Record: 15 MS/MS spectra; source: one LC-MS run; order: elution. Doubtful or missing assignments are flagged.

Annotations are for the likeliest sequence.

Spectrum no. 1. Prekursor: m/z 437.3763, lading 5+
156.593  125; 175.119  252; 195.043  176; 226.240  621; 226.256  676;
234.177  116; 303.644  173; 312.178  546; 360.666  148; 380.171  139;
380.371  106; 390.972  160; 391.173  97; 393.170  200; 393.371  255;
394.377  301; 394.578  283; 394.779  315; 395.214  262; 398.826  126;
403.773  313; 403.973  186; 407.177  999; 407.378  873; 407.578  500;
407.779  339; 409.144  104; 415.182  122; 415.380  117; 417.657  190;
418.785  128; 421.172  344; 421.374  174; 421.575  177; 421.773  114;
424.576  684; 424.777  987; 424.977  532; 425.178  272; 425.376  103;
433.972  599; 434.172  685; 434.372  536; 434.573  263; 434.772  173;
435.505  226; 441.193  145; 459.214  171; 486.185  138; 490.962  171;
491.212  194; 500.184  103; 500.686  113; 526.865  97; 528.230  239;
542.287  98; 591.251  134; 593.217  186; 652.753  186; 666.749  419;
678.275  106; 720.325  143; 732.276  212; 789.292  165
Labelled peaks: y1 +R = 175.119, y2 +H = 312.178, y2^2 = 156.593, y3 +M[Oxidation] = 459.214, y4^2 +F = 303.644, y5 +N = 720.325, y5^2 = 360.666, y8^2 +GFM = 528.230, y10^3 +HE = 441.193, y16^5 = 407.177, b8^2 = 500.184, b10^2 +EG = 593.217, b11^2 +F = 666.749, b12^2 +M = 732.276, b13^2 +N = 789.292, y3-CH4SO = 395.214, y4-CH4SO = 542.287, y7-NH3^2 = 491.212, a2 = 195.043, parent-CH4SO^5 = 424.576, parent-NH3^5 = 433.972, y16^5 13C = 407.378, y16^5 13C2 = 407.578, y16^5 13C3 = 407.779, parent-CH4SO^5 13C = 424.777, parent-CH4SO^5 13C2 = 424.977, parent-CH4SO^5 13C3 = 425.178, parent-NH3^5 13C = 434.172, parent-NH3^5 13C2 = 434.372, parent-NH3^5 13C3 = 434.573, b8^2 13C = 500.686
Best match: C[Trioxidation]AHHNNHHEGFMNFM[Oxidation]HR (75%)

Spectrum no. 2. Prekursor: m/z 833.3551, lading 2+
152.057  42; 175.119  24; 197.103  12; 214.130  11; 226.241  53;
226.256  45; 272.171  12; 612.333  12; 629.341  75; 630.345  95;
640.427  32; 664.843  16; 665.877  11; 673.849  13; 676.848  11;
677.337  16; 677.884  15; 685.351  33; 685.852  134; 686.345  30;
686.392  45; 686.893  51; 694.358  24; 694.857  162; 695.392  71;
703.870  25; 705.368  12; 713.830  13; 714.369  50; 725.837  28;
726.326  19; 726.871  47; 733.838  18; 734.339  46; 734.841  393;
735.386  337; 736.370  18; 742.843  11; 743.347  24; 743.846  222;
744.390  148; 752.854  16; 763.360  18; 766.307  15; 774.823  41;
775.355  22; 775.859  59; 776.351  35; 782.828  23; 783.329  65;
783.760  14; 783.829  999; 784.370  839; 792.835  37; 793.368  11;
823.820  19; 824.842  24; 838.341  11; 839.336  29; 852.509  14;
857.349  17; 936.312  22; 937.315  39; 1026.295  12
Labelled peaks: y1 +R = 175.119, y2 +P = 272.171, y5 +LVR = 640.427, y7 +PD = 852.509, b7 = 1026.295, parent-H3PO4^2 = 784.370, parent-NH3^2 = 824.842
Best match: S[Phospho]RS[Phospho]RS[Phospho]PDLVRPR (45%)

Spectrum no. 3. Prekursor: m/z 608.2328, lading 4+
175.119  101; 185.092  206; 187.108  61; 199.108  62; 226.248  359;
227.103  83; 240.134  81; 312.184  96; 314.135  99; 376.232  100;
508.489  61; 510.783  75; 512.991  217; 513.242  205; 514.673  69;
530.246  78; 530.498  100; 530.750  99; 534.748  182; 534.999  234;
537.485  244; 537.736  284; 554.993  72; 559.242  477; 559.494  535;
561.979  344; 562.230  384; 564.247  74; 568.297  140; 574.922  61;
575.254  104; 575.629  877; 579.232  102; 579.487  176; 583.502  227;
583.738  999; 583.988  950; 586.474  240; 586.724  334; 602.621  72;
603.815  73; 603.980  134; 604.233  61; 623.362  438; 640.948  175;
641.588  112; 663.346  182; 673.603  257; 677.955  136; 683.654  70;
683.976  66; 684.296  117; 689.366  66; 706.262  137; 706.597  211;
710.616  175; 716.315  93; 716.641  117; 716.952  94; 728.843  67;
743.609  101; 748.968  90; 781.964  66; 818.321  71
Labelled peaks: y1 +R = 175.119, y5 = 623.362, y5^2 = 312.184, y6^2 +K = 376.232, y17^3 = 706.262, y19^4 +PE = 586.474, b2 +SP = 185.092, b3 +E = 314.135, y9-H3PO4^2 = 510.783, y10-H3PO4^2 = 568.297, y11-H3PO4^2 = 603.815, b9-H3PO4^2 = 514.673, parent-H3PO4^4 = 583.738, parent-NH3^4 = 603.980, parent-H3PO4^4 13C = 583.988, y19^4 13C = 586.724, parent-NH3^4 13C = 604.233, y17^3 13C = 706.597
Best match: SPEPHDS[Phospho]S[Phospho]EADS[Phospho]AEKPTHIR (75%)

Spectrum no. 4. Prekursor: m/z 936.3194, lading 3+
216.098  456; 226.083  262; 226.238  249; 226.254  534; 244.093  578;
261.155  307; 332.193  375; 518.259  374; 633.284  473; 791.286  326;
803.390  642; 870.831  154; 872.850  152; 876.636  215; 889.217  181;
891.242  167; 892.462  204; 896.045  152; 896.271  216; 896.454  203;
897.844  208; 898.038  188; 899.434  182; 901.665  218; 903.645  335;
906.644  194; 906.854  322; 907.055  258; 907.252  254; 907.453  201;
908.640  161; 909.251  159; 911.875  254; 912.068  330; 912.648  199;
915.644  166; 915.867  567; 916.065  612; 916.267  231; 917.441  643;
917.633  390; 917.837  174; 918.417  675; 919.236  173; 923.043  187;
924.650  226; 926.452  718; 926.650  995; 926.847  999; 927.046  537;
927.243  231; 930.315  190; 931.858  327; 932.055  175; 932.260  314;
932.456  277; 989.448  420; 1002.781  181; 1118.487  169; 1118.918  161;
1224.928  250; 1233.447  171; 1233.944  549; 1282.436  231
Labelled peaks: y3 +GGK = 261.155, y4 +A = 332.193, y6 +GE = 518.259, y7 +D = 633.284, y9 +GL = 803.390, y10 +D = 918.417, y11 +A = 989.448, y12 +E = 1118.487, y23^2 = 1224.928, y24^2 +D = 1282.436, b2 +NE = 244.093, b17^2 = 1002.781, y24-H3PO4^2 = 1233.447, b2-H2O = 226.083, b16-H3PO4^2 = 896.271, a2 = 216.098, parent-H2O^3 = 930.315
Best match: NEDDDS[Phospho]DDDDKDDDEADGLDGEAGGK (90%)
Modified residues: phosphorylation on S6
Formula: C102H152N29O62P
Theoretical neutral mass: 2805.9370 Da
Error: -0.2 ppm
Intensity explained: 29%
Bonds covered: 10 of 25
Source protein: Nascent polypeptide-associated complex subunit alpha-like protein 1 (At3g12390, Q9LHG9)
Stretches of unproven order: N1-E2, D4-D14, G18-L19, G21-E22, G24-K26

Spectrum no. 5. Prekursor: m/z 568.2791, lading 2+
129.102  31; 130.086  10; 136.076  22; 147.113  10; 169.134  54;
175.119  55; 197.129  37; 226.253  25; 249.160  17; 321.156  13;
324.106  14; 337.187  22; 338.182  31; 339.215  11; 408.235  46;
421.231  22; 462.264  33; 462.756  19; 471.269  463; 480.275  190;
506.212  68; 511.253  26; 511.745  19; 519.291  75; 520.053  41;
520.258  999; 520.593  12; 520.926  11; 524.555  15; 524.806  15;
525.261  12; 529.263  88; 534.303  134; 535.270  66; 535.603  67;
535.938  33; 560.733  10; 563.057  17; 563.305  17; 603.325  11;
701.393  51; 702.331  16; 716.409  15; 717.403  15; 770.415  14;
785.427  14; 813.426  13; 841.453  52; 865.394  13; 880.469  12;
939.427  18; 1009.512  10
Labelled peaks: y1 +R = 175.119, y7 = 701.393, y9 +AS[Phospho] = 939.427, b2 +PV = 197.129, y8-H3PO4 = 770.415, y9-H3PO4 = 841.453, y9-H3PO4^2 = 421.231, b4-H3PO4 = 337.187, a2 = 169.134, parent-H3PO4^2 = 519.291
Best match: PVAS[Phospho]PTSAGIR (75%)

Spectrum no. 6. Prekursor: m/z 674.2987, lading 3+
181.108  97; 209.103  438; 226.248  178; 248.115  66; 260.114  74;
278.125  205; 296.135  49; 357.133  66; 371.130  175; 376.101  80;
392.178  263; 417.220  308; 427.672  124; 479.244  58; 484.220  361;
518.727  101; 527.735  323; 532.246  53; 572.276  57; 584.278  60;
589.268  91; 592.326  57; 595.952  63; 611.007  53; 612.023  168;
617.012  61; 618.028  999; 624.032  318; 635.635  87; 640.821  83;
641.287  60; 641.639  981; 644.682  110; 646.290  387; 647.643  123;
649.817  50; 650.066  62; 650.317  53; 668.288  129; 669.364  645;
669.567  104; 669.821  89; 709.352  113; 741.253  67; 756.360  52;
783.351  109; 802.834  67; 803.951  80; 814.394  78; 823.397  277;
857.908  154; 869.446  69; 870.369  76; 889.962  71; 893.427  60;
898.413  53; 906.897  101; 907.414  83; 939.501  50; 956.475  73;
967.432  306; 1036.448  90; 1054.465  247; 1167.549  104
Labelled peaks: y5 = 417.220, y6 +N[Deamidated] = 532.246, y7 +G = 589.268, y8 +G = 646.290, y9 +H = 783.351, y9^2 = 392.178, y13 = 1167.549, y13^2 = 584.278, y14^2 +L = 640.821, y15^2 +H = 709.352, y17^2 +PM = 823.397, y18^2 +S[Phospho] = 906.897, b2 +HA = 209.103, b3 +S[Phospho] = 376.101, b6 +PMH = 741.253, b6^2 = 371.130, b7^2 +L = 427.672, b8^2 +I = 484.220, b9^2 +S = 527.735, b15^2 = 802.834, y17-H2O^2 = 814.394, y18-H3PO4^2 = 857.908, y19-H3PO4^2 = 893.427, b3-H3PO4 = 278.125, b7-H3PO4 = 756.360, b8-H3PO4 = 869.446, b9-H3PO4 = 956.475, b9-H2O = 1036.448, b9-H2O^2 = 518.727, a2 = 181.108, parent-H3PO4^3 = 641.639, parent-H2O^3 = 668.288, int. PMHL = 479.244, int. PMHLI = 592.326
Best match: HAS[Phospho]PMHLISPSHGGN[Deamidated]GGGAR (70%)

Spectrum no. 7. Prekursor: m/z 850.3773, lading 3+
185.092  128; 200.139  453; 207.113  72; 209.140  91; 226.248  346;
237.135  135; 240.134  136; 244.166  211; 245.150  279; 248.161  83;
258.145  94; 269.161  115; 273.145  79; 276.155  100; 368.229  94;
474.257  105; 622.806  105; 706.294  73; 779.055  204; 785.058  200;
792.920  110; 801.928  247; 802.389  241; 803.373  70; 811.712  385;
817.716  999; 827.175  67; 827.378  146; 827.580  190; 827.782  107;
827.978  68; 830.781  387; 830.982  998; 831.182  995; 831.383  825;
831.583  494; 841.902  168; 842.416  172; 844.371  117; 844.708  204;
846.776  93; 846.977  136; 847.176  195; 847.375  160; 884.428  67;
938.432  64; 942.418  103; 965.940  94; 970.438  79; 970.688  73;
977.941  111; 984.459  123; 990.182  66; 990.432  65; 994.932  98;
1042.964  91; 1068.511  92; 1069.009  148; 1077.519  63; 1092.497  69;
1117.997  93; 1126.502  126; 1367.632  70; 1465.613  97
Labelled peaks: y2 +PK = 244.166, y6 = 706.294, y11^2 = 622.806, y17^2 = 942.418, y18^2 +A = 977.941, b2 +AK = 200.139, y21-H3PO4^2 = 1126.502, b3-H3PO4 = 269.161, b4-H3PO4 = 368.229, parent-H3PO4^3 = 817.716, parent-H2O^3 = 844.371, parent-H2O^3 13C = 844.708
Best match: AKS[Phospho]VEAGSNLTS[Phospho]PAKELHASS[Phospho]PK (35%) or AKS[Phospho]VEAGSNLT[Phospho]SPAKELHASS[Phospho]PK (15%) or AKS[Phospho]VEAGSNLTS[Phospho]PAKELHAS[Phospho]SPK (10%) or AKS[Phospho]VEAGS[Phospho]NLTSPAKELHASS[Phospho]PK (5%)

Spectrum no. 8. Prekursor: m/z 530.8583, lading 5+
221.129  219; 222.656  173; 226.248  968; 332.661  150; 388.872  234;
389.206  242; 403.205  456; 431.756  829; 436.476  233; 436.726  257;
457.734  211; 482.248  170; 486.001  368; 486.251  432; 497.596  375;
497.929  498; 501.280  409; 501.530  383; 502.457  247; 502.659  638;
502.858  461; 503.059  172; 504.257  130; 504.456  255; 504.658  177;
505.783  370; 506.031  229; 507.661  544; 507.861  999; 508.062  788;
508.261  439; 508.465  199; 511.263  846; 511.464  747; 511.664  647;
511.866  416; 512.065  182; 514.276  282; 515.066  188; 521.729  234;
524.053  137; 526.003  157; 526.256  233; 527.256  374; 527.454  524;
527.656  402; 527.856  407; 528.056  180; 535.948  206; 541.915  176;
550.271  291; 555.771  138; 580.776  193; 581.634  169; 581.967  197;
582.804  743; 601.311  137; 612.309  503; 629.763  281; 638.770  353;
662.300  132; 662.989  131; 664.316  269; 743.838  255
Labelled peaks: y3 +NNR = 403.205, y4 +F = 550.271, y5 +N = 664.316, y5^2 = 332.661, y7^2 +LH = 457.734, y8^2 +L = 514.276, y9^2 +H = 582.804, y9^3 = 388.872, y14^3 = 535.948, y15^3 +H = 581.634, b12^2 = 638.770, b14^2 +PI = 743.838, b15^3 +H = 541.915, b18^3 +LLH = 662.989, b6-H3PO4 = 612.309, b12-H2O^2 = 629.763, parent-H3PO4^5 = 511.263, parent-H2O^5 = 527.256, parent-NH3^5 = 527.454, y9^3 13C = 389.206, parent-H3PO4^5 13C = 511.464, parent-H3PO4^5 13C2 = 511.664, parent-H3PO4^5 13C3 = 511.866, parent-NH3^5 13C = 527.656, parent-NH3^5 13C2 = 527.856, parent-NH3^5 13C3 = 528.056, y15^3 13C = 581.967
Best match: S[Phospho]SRPTTPTHGSSPIHLLHNFNNR (25%) or SS[Phospho]RPTTPTHGSSPIHLLHNFNNR (25%) or SSRPTT[Phospho]PTHGSSPIHLLHNFNNR (10%) or SSRPT[Phospho]TPTHGSSPIHLLHNFNNR (10%)

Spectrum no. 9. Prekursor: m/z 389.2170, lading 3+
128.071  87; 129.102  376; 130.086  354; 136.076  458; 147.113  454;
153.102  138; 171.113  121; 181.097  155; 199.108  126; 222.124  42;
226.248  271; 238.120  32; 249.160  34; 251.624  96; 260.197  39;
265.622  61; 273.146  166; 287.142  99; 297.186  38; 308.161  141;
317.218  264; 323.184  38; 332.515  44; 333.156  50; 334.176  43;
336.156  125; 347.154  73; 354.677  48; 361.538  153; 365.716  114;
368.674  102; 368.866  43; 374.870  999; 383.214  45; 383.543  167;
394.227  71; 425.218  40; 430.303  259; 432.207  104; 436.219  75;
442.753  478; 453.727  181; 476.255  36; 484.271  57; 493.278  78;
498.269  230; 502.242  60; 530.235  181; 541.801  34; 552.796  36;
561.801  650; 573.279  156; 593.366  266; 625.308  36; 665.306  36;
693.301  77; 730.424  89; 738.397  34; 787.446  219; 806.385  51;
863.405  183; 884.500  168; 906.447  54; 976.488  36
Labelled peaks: y1 +K = 147.113, y2 +L = 260.197, y3 +G = 317.218, y4 +L = 430.303, y5 +Y = 593.366, y5^2 = 297.186, y6 +H = 730.424, y6^2 = 365.716, y7 +G = 787.446, y7^2 = 394.227, y8 +P = 884.500, y8^2 = 442.753, y9^2 +T = 493.278, y10^2 +P = 541.801, y10^3 = 361.538, b2 +T[Dehydrated]P = 181.097, b5 +TPG = 436.219, b6 +H = 573.279, b6^2 = 287.142, b7^2 +Y = 368.674, b8^2 +L = 425.218, b9 +G = 906.447, b9^2 = 453.727, y1-H2O = 129.102, y1-NH3 = 130.086, y9-H2O^2 = 484.271, a2 = 153.102, parent-H2O^3 = 383.214, parent-NH3^3 = 383.543, int. LG = 171.113, int. PT = 199.108, int. YLG = 334.176, int. PGHYLG = 625.308, imm Y = 136.076
Best match: T[Dehydrated]PTPGHYLGLK (60%) or TPT[Dehydrated]PGHYLGLK (25%)

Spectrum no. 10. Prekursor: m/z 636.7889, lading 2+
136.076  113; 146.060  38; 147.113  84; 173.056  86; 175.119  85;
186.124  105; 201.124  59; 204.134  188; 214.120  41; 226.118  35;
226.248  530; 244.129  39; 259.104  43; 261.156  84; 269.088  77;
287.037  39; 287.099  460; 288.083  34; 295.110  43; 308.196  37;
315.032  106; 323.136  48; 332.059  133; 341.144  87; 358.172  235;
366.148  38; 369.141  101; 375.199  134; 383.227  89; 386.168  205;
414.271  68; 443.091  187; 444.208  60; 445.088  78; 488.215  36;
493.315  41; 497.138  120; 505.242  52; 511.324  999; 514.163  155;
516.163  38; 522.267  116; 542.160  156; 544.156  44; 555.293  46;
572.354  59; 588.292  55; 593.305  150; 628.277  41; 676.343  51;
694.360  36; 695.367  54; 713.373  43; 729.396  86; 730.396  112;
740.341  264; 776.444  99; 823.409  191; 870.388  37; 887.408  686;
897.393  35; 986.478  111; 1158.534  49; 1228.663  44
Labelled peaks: y1 +K = 147.113, y2 +N = 261.156, y3 +N = 375.199, y4 +F = 522.267, y5 +A = 593.305, y6 +M[Oxidation] = 740.341, y7 +F = 887.408, y7^2 = 444.208, y8 +V = 986.478, b2 +N[Deamidated]G = 173.056, b3 +N = 287.099, b4 +V = 386.168, y2-NH3 = 244.129, y3-NH3 = 358.172, y4-NH3 = 505.242, y6-CH4SO = 676.343, y7-CH4SO = 823.409, y7-NH3 = 870.388, b3-H2O = 269.088, b4-NH3 = 369.141, a3 = 259.104, parent-NH3^2 = 628.277, int. FM[Oxidation]A = 366.148
Best match: N[Deamidated]GNVFM[Oxidation]AFNNK (98%)
Modified residues: deamidation on N1 and oxidation on M6
Formula: C55H81N15O18S
Theoretical neutral mass: 1271.5605 Da
Error: +2.2 ppm
Intensity explained: 43%
Bonds covered: 9 of 10
Stretches of unproven order: N1-G2

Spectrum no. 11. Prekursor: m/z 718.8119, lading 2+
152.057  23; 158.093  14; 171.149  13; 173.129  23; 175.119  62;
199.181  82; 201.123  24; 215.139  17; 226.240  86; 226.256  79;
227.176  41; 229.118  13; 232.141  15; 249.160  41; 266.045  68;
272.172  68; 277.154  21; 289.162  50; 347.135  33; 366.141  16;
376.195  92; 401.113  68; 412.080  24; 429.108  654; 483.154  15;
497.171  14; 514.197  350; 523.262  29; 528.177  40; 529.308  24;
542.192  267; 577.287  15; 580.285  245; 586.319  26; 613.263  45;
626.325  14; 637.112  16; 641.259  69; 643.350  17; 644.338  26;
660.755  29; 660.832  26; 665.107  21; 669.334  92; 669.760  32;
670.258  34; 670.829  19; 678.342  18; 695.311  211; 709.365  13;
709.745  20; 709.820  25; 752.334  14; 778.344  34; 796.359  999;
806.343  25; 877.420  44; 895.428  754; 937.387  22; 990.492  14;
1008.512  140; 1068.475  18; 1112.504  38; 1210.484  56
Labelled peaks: y1 +R = 175.119, y2 +G = 232.141, y3 +G = 289.162, y4 +S = 376.195, y5 +F = 523.262, y6 +G = 580.285, y7 +D = 695.311, y8 +T = 796.359, y9 +V = 895.428, y10 +I = 1008.512, b2 +NC[Trioxidation] = 266.045, b3 +Y = 429.108, b4 +I = 542.192, b5 +V = 641.259, y1-NH3 = 158.093, y8-H2O = 778.344, y9-H2O = 877.420, y10-H2O = 990.492, y11-H2O^2 = 577.287, b3-NH3 = 412.080, a3 = 401.113, a4 = 514.197, a5 = 613.263, int. VT-CO = 173.129, int. VT = 201.123, int. YI-CO = 249.160, int. YI = 277.154
Best match: NC[Trioxidation]YIVTDGFSGGR (90%)
Modified residues: trioxidation on C2
Formula: C59H89N17O23S
Theoretical neutral mass: 1435.6038 Da
Error: +3.8 ppm
Intensity explained: 79%
Bonds covered: 11 of 12
Stretches of unproven order: N1-C2

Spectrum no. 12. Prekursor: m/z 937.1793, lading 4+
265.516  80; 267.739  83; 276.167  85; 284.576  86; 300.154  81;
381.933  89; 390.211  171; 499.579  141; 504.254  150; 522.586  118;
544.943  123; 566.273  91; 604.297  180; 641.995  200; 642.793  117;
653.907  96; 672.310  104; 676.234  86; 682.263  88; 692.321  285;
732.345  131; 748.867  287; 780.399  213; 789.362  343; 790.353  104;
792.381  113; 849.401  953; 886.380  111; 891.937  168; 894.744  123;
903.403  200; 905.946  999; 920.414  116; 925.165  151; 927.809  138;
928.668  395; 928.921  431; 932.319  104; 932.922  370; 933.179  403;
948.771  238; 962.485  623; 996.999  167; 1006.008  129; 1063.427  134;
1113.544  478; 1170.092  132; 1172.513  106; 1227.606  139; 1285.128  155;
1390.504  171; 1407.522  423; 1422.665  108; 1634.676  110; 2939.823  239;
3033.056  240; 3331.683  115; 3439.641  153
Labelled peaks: y2 +TR = 276.167, y3 +N = 390.211, y4 +N = 504.254, y6 +NN = 732.345, y7 +G = 789.362, y8 +N = 903.403, y9 +C[Carbamidomethyl] = 1063.427, y12 +DDN = 1407.522, y14 +NI = 1634.676, b5 = 672.310, b12^2 = 642.793, b13^2 +V = 692.321, b14^2 +I = 748.867, b14^3 = 499.579, b15^2 +S = 792.381, b16^2 +N = 849.401, b17^2 +I = 905.946, b17^3 = 604.297, b18^2 +I = 962.485, b18^3 = 641.995, b19^2 +S = 1006.008, b21^2 +TN = 1113.544, b22^2 +I = 1170.092, b22^3 = 780.399, b23^2 +D = 1227.606, b24^2 +D = 1285.128, y8-NH3 = 886.380, y12-NH3 = 1390.504, b19-H2O^2 = 996.999, parent-NH3^4 = 932.922, parent-NH3^4 13C = 933.179
Best match: RREDN[Deamidated]GNNNGGVVISNIISTNIDDNC[Carbamidomethyl]NGNNNNTR (75%) or RREDNGNNN[Deamidated]GGVVISNIISTNIDDNC[Carbamidomethyl]NGNNNNTR (15%)
Source protein: Zinc-finger homeodomain protein 5 (ZHD5, Q9FRL5)

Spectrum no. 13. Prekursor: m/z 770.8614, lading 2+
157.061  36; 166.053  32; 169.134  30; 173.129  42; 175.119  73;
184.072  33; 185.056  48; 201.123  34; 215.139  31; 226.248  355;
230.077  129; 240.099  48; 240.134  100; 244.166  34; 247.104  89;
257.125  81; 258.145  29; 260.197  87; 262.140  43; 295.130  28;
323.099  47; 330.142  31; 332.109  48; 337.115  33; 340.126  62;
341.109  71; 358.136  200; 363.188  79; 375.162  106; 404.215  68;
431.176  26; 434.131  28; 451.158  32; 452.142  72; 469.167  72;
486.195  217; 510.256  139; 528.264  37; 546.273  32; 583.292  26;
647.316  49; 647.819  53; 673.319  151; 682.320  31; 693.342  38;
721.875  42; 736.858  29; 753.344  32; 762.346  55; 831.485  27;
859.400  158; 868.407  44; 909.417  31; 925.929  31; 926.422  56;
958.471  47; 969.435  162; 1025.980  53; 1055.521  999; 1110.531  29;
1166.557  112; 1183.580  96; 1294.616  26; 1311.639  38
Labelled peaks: y2 +DK = 262.140, y3 +T = 363.188, y4 +F = 510.256, y5 +Y = 673.319, y6 +W = 859.400, y7 +V = 958.471, y8 +P = 1055.521, y8^2 = 528.264, y9 +Q = 1183.580, y10 +Q = 1311.639, b2 +NN[Deamidated] = 230.077, b3 +Q = 358.136, b4 +Q = 486.195, b6 +PV = 682.320, y9-NH3 = 1166.557, y9-H2O^2 = 583.292, y10-NH3 = 1294.616, y10-H2O^2 = 647.316, b3-H2O = 340.126, b3-NH3 = 341.109, b4-NH3 = 469.167, a3 = 330.142, parent-NH3^2 = 762.346, int. QQ = 257.125, int. PVWY = 546.273, int. PVWYF = 693.342, y10-H2O^2 13C = 647.819
Best match: NN[Deamidated]QQPVWYFTDK (50%) or N[Deamidated]NQQPVWYFTDK (50%)

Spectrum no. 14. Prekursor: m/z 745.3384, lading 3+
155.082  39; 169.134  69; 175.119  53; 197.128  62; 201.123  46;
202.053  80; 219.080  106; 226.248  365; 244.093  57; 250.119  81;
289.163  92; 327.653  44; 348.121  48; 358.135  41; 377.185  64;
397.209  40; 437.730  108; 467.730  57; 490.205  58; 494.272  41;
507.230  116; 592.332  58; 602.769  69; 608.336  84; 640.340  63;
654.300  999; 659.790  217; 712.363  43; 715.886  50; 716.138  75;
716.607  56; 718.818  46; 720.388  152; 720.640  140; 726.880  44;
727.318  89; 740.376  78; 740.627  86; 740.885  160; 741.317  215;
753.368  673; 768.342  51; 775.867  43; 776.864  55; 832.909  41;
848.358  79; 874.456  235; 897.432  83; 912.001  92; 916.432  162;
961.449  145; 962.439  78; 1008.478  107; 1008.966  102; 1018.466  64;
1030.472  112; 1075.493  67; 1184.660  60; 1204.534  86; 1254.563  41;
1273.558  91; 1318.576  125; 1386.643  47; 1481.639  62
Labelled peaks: y1 +R = 175.119, y3 +GG = 289.163, y4 +W[Dioxidation] = 507.230, y5 +F = 654.300, y5^2 = 327.653, y6 +V = 753.368, y6^2 = 377.185, y7 +Y = 916.432, y8 +N = 1030.472, y11 +GGE = 1273.558, y12 +L = 1386.643, b2 +AM[Oxidation] = 219.080, b3 +E = 348.121, b7 = 848.358, b8 +L = 961.449, b9 +G = 1018.466, b10 +G = 1075.493, b11 +E = 1204.534, b11^2 = 602.769, b12 +N = 1318.576, b12^2 = 659.790, b13 +Y = 1481.639, b13^2 = 741.317, y4-NH3 = 490.205, b2-CH4SO = 155.082, int. VT = 201.123, int. EN = 244.093, int. GGEN = 358.135
Best match: AM[Oxidation]EVTHYLGGENYVFW[Dioxidation]GGR (90%)
Modified residues: oxidation on M2 and dioxidation on W16
Formula: C100H140N26O31S
Theoretical neutral mass: 2232.9899 Da
Error: +1.6 ppm
Intensity explained: 56%
Bonds covered: 13 of 18
Stretches of unproven order: A1-M2, V4-Y7

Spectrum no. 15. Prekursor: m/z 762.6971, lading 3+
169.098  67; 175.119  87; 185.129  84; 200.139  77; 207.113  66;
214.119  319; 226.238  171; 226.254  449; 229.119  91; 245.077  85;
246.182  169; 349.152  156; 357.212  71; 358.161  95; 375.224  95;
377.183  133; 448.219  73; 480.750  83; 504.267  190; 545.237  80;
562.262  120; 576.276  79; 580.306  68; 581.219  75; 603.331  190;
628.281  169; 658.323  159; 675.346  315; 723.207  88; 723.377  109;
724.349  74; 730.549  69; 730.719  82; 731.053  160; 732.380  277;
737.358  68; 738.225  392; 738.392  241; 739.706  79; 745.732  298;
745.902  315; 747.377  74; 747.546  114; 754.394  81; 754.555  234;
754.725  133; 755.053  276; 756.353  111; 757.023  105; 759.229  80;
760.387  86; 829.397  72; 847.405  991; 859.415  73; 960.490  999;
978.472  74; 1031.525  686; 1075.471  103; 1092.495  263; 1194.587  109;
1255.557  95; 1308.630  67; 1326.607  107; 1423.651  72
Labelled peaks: y2 +VK = 246.182, y3 +E = 375.224, y4 +E = 504.267, y5 +V = 603.331, y6 +E = 732.380, y7 +D = 847.405, y8 +L = 960.490, y8^2 = 480.750, y9 +A = 1031.525, y10 +Y = 1194.587, y11 +N = 1308.630, y12 +N[Deamidated] = 1423.651, b2 +VN = 214.119, b3 +Y = 377.183, b4 +A = 448.219, b5 +N = 562.262, b6 +I = 675.346, b10 = 1092.495, b11 +Y = 1255.557, b12 +A = 1326.607, y3-H2O = 357.212, y7-H2O = 829.397, b5-NH3 = 545.237, b6-NH3 = 658.323, b10-NH3 = 1075.471, parent-NH3^3 = 757.023, int. AL = 185.129, int. LD = 229.119, int. DE = 245.077, int. NYA = 349.152, int. LDE = 358.161
Best match: VNYANISTN[Deamidated]NYALDEVEEVK (85%) or VNYANISTNN[Deamidated]YALDEVEEVK (10%)
Modified residues: deamidation on N9
Formula: C99H152N24O38
Theoretical neutral mass: 2285.0699 Da
Error: -0.2 ppm
Intensity explained: 58%
Bonds covered: 16 of 19
Stretches of unproven order: V1-N2, S7-T8, V19-K20

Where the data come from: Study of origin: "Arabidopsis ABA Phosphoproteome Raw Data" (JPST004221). The analysed material came from Arabidopsis thaliana. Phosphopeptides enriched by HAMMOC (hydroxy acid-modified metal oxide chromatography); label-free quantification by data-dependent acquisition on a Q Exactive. Experimental condition: strain: Col-0; genotype: wild type; material: shoot; treatment: abscisic acid (ABA); dose: 50 µM; time: 90 min; extract: phosphopeptide enrichment (HAMMOC). Digestion enzyme: trypsin. Precursors were fragmented using HCD; instrument: Q Exactive.